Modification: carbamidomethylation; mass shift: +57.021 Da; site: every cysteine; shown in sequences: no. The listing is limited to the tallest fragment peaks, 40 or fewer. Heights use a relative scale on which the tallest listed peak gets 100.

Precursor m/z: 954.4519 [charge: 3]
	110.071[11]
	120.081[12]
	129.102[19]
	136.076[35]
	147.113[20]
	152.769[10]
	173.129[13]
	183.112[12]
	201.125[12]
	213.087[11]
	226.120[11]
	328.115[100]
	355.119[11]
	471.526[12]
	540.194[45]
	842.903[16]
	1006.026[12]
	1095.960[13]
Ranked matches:
* [-17.0265]-QTPDDVEIVEGEFDDKEIAVVM[+15.9949]AQGK, 60%
Assigned peaks: 147.113 (y1 +K) | 213.087 (b2 +[-17.0265]-QT) | 540.194 (b5 +PDD) | 129.102 (y1-H2O) | 328.115 (int. PDD) | 120.081 (imm. F)

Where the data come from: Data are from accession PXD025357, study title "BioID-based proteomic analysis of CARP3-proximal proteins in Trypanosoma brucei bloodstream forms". Derived from Trypanosoma brucei. Sample details: material: cells; time: bloodstream form. The sample was digested using trypsin. Spectrometer: Q Exactive. Note that fragments of known charge are reported as if singly charged.